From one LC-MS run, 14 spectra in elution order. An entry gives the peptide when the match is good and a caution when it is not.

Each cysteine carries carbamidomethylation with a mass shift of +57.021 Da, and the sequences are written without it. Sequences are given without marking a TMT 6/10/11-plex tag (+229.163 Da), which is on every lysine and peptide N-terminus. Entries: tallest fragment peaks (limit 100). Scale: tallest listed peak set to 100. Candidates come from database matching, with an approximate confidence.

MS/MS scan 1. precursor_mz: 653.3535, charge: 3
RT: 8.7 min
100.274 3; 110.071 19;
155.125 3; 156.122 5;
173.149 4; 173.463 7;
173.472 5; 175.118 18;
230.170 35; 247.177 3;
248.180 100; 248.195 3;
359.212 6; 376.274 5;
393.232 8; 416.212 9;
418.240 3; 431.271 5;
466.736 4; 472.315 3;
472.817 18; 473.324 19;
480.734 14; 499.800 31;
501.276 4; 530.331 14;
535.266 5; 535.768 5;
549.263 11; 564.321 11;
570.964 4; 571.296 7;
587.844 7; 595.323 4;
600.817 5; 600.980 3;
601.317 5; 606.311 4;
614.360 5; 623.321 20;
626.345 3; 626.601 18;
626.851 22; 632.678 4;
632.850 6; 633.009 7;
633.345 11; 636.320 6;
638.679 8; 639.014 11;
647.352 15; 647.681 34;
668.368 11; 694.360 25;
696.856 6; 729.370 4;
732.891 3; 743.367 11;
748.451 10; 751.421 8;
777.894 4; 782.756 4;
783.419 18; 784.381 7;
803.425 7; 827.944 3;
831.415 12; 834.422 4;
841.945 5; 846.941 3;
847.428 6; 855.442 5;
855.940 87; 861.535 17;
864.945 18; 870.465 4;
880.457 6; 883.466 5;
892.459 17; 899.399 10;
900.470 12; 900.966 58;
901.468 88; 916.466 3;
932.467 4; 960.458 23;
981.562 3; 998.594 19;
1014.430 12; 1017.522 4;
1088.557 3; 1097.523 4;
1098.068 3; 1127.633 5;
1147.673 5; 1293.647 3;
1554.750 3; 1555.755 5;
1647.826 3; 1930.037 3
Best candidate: GGGPGGGDDDNKPK (prob. 0.55)
Annotated peaks:
cleaved tag	230.170
y(1)	376.274
y(4)²⁺	472.817
y(2)	473.324
y(5)²⁺	530.331
y(6)²⁺	587.844
prec-H2O³⁺	647.352
prec-NH3³⁺	647.681
b(12)²⁺	743.367
b(8)	784.381
b(9)	899.399
b(10)	1014.430

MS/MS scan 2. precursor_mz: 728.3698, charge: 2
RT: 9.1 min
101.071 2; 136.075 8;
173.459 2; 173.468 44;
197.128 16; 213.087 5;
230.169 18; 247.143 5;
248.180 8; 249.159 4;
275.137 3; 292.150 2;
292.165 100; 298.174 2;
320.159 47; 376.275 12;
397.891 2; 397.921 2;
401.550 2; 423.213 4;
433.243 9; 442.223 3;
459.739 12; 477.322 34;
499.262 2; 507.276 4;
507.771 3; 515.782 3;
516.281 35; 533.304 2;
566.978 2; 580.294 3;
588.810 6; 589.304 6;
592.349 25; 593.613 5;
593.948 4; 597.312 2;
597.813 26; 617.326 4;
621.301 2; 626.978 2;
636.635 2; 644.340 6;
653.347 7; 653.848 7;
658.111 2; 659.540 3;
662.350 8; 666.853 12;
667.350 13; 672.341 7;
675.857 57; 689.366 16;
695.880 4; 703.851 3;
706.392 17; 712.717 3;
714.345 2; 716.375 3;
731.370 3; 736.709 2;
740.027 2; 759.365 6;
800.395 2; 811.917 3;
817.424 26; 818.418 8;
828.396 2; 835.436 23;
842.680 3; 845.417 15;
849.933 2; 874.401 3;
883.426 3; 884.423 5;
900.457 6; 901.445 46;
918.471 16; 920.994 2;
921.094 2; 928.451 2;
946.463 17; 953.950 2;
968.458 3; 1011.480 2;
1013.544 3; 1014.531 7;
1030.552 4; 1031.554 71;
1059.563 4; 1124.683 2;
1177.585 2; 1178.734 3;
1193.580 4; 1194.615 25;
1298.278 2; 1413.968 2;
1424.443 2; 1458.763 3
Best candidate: unassigned

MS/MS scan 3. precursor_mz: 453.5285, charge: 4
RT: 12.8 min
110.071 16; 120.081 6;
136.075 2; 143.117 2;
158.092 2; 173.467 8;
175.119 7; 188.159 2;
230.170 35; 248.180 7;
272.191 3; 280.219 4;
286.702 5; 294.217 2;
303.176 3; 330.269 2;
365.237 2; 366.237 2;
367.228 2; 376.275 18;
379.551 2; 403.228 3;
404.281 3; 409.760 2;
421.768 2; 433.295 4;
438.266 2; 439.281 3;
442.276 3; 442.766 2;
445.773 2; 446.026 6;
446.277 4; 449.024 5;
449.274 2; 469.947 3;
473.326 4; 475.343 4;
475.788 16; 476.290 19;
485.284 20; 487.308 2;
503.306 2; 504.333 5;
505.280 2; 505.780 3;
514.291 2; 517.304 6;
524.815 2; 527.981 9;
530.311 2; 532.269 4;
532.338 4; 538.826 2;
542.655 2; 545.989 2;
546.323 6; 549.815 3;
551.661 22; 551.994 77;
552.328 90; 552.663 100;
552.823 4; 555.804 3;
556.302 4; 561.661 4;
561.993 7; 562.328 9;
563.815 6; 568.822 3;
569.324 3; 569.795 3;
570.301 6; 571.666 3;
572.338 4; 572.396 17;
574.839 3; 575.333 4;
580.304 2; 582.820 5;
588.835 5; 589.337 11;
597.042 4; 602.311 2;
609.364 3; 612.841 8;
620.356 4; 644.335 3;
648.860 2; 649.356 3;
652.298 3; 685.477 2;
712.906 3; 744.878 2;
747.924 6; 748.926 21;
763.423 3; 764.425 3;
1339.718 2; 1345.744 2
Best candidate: no peptide assigned

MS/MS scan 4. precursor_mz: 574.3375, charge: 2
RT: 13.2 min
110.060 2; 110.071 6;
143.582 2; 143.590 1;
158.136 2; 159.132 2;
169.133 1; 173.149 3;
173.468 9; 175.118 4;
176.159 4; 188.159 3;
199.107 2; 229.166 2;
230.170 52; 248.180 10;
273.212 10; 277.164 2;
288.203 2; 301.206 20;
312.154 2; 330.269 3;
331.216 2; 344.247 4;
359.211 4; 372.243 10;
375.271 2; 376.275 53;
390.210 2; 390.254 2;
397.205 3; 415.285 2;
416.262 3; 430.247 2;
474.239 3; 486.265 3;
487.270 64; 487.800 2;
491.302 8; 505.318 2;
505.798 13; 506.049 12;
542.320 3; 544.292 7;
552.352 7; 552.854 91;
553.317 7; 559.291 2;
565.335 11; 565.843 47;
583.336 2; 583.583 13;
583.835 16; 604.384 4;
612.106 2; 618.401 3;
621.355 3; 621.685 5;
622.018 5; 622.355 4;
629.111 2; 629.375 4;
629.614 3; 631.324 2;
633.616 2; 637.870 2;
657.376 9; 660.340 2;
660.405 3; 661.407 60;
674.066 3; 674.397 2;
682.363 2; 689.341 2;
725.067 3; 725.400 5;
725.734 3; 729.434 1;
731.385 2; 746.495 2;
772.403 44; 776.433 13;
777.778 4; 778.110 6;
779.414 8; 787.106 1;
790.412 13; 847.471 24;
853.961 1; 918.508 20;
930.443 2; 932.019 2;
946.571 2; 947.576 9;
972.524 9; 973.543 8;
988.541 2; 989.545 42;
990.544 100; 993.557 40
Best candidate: no confident match

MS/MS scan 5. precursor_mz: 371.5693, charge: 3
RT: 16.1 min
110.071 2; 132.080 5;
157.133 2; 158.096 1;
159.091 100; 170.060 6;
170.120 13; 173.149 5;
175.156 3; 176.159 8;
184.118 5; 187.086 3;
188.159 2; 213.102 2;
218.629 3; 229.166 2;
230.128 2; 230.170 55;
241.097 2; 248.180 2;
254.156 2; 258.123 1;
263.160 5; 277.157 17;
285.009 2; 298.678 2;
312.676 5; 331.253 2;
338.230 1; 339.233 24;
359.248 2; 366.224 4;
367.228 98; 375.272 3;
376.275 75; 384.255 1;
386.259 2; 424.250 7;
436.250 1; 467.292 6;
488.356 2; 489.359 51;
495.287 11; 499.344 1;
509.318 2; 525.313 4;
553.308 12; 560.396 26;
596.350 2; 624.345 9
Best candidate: not identified

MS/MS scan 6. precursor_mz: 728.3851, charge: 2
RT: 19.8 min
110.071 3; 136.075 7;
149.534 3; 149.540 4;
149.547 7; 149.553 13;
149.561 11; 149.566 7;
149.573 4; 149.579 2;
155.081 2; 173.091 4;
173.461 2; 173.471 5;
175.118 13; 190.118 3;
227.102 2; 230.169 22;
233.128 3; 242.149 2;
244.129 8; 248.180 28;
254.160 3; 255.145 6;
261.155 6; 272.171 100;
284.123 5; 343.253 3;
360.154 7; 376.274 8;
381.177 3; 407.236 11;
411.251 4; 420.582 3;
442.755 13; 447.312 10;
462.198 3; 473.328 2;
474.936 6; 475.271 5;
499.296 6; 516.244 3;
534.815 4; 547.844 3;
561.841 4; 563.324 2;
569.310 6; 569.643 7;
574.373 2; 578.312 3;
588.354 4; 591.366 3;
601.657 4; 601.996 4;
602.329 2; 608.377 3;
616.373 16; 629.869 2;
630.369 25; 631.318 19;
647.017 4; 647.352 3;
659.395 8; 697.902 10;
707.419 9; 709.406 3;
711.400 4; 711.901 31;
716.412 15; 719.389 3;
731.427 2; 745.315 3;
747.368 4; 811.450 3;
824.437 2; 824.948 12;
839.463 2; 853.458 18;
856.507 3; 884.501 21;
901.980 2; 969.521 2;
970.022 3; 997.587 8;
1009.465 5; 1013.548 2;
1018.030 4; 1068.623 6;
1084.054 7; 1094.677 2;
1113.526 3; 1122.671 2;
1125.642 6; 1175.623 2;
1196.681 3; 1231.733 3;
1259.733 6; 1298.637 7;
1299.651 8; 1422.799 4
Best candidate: LSSDDFDAK (prob. 0.45)
Annotated peaks:
cleaved tag	230.169
b(1)	343.253
y(1)	376.274
y(2)	447.312
y(4)	709.406
prec-H2O²⁺	719.389
b(5)	747.368
y(5)	824.437
b(7)	1009.465
y(8)	1113.526

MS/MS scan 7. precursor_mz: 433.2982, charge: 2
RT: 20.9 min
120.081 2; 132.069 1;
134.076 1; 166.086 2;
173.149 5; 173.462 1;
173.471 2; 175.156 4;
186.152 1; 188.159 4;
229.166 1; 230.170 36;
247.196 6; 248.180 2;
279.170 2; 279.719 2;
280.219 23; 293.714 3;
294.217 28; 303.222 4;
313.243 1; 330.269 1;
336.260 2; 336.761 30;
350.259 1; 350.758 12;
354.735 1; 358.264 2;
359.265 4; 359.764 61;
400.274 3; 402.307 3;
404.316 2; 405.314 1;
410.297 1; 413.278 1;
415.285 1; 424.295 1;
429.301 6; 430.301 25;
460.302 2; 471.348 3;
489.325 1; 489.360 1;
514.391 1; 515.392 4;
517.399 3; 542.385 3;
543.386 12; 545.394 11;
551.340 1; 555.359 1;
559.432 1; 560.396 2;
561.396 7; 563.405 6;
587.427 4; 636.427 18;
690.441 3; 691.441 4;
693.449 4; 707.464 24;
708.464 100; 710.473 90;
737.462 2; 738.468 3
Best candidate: not identified

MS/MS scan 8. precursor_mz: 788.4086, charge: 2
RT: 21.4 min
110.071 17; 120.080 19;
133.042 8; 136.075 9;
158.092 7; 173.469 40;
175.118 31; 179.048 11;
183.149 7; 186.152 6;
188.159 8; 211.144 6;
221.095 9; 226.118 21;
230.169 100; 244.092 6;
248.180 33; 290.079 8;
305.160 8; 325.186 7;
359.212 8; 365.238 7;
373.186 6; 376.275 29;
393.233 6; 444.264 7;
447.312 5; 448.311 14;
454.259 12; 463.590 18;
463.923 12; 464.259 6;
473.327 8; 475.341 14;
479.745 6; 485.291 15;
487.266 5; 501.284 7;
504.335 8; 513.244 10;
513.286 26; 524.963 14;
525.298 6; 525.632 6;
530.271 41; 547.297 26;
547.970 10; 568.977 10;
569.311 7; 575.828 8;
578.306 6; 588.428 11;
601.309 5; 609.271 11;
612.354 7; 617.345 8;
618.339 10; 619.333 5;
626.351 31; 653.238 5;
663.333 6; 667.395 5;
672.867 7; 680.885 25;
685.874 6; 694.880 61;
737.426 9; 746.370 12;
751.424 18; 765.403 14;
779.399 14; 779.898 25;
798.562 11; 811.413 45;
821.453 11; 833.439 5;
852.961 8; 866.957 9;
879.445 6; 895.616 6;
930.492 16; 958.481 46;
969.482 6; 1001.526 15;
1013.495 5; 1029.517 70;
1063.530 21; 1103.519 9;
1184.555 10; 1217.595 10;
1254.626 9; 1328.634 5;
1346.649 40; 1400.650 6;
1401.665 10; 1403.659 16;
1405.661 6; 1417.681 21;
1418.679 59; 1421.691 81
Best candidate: unidentified

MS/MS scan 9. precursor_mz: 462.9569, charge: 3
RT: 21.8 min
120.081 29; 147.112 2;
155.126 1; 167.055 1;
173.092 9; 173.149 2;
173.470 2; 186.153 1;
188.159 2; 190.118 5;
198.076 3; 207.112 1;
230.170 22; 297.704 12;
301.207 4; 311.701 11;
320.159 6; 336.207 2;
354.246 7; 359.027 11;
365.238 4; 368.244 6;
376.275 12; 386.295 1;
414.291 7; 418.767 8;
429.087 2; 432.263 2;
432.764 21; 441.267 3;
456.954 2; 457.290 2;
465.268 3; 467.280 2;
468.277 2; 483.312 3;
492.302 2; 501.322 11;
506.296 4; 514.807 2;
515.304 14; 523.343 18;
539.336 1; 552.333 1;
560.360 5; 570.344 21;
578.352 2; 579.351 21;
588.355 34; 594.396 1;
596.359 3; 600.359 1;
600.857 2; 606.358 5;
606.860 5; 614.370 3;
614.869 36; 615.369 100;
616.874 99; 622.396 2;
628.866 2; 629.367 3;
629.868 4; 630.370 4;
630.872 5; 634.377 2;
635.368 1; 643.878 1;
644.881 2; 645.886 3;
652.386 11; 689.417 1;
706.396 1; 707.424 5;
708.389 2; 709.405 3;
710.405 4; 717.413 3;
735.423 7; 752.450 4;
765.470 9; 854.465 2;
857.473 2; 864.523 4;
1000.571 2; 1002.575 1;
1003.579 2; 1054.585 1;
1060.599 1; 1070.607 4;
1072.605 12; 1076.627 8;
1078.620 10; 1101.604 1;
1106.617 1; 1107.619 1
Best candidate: unknown

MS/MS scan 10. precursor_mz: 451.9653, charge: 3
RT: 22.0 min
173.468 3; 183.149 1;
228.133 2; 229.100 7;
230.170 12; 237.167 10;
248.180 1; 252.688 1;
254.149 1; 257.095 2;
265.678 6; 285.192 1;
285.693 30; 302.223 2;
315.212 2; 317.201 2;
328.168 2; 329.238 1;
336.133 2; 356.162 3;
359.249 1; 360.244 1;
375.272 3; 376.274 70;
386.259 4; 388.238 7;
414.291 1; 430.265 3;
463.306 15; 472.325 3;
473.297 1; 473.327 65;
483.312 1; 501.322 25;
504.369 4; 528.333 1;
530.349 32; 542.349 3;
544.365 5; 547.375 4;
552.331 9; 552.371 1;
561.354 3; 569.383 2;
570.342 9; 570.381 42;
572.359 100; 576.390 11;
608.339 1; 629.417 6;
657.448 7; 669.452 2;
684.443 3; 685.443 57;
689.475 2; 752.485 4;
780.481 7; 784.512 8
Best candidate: SALAIVPPK (prob. 0.98)
Annotated peaks:
cleaved tag	230.170
y(2)²⁺	237.167
y(6)³⁺	285.192
y(3)²⁺	285.693
b(1)	317.201
y(1)-NH3	359.249
a(2)	360.244
y(1)	376.274
b(2)	388.238
y(2)	473.327
b(3)-H2O	483.312
b(3)	501.322
a(4)	544.365
y(3)-H2O	552.371
y(3)	570.381
b(4)	572.359
a(5)	657.448
y(4)	669.452
b(5)	685.443
b(6)	784.512

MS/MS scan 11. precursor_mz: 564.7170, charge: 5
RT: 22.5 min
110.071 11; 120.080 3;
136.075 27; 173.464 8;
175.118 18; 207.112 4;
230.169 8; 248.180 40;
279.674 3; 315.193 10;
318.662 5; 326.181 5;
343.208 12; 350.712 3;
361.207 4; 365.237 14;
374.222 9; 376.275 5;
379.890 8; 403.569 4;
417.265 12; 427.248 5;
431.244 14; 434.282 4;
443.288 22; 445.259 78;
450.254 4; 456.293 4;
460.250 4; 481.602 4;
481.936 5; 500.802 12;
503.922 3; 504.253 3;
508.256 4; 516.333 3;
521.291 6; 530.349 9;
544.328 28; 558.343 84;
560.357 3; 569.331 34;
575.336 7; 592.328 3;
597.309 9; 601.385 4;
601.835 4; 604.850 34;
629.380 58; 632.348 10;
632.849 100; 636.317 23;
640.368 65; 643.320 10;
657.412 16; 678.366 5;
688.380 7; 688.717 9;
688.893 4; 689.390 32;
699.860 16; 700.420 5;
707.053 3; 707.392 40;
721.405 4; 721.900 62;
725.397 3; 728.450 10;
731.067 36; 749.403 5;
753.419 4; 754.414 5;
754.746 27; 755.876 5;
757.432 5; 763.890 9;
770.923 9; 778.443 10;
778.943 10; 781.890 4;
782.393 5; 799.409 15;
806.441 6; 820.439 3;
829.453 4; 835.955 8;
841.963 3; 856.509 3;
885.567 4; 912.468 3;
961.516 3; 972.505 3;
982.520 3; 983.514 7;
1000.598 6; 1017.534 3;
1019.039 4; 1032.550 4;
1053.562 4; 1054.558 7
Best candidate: not identified

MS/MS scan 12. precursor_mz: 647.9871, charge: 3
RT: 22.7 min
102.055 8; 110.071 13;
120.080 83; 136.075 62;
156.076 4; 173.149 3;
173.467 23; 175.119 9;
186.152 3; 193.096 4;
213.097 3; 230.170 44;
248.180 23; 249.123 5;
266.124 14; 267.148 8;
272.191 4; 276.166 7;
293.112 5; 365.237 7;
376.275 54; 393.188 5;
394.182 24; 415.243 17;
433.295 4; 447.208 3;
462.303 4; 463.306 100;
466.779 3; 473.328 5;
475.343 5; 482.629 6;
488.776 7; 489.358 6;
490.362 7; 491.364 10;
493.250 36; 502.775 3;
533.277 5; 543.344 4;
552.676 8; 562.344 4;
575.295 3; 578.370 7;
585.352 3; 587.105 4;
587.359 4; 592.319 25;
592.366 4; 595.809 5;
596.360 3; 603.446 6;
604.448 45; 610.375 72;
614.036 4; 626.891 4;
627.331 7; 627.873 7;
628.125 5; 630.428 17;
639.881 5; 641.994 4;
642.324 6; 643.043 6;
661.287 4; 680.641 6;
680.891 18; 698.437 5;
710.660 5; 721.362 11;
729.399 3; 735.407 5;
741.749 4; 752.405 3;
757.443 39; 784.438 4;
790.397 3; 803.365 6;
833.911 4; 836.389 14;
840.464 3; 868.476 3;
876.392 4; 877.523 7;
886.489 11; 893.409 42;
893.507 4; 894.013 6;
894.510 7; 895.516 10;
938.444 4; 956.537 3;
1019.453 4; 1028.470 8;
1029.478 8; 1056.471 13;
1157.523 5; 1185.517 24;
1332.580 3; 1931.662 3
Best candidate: unidentified

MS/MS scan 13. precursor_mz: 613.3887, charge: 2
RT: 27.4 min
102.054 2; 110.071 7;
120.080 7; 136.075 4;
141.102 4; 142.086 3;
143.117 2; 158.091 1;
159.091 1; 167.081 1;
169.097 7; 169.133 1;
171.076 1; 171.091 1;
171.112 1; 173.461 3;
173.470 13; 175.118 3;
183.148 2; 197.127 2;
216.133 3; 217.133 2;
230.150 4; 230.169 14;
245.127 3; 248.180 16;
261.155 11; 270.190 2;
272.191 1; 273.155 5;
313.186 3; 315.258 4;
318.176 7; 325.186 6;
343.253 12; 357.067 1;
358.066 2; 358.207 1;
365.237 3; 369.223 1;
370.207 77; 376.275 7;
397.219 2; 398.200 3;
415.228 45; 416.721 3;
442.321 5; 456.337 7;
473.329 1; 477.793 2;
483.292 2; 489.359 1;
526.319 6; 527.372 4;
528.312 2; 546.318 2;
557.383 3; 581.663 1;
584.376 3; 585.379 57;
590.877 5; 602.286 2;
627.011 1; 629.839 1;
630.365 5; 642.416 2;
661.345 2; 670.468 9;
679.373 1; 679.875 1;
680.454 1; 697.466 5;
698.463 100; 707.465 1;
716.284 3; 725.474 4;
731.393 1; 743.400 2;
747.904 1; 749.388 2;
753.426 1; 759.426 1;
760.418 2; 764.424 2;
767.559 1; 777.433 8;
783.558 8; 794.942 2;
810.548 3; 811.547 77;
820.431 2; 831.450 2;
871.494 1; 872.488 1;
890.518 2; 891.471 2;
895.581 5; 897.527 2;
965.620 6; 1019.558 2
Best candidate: no peptide assigned

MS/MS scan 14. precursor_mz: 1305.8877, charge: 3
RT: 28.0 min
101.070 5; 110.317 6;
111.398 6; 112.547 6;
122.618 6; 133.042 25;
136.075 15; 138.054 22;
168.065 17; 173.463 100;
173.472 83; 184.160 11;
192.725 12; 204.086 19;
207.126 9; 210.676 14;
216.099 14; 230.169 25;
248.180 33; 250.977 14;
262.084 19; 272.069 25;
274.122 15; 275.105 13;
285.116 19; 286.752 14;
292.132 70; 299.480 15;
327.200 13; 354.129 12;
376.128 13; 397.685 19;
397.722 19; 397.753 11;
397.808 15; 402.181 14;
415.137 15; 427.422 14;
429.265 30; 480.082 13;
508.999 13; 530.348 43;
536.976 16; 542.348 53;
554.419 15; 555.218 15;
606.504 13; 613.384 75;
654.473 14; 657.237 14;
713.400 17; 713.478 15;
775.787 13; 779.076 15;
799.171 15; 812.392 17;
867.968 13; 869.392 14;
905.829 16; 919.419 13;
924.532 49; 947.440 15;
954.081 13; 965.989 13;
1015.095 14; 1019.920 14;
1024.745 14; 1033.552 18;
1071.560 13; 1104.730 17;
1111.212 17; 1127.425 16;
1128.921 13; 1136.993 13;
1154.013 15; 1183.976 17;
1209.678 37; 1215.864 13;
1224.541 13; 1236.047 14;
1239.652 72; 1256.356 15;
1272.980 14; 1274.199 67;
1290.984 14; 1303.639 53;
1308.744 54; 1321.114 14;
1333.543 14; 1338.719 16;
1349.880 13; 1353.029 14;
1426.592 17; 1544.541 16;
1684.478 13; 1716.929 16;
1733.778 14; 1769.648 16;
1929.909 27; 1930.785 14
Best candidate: unidentified
Seems to contain ions of: AGAIAPVDVWVPAGNTGM[Oxidation]EPGK (2+), giving b(3) 429.265, y(3) 530.348, b(4) 542.348, b(5) 613.384, b(8) 924.532, b(10) 1209.678, b(11) 1308.744

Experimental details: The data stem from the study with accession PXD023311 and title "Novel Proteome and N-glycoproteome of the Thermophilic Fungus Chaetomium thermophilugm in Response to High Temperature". Origin (species): Thermochaetoides thermophila. The study asks how the thermophilic fungus Chaetomium thermophilum adapts to high temperature. Mycelia grown for 3 days at the minimum, optimum and maximum growth temperatures (30, 50 and 55 °C) were compared by TMT-labelled quantitative proteomics and HILIC-enriched N-glycoproteomics. The sample: strain: CGMCC 3.17990; material: mycelium; medium: CCM medium; time: 3 days growth; temperature: 30, 50 and 55 °C mixed in one TMT set; fraction: 7. The digest was prepared with trypsin. For these measurements the instrument was Q Exactive Plus and fragmentation was done by HCD.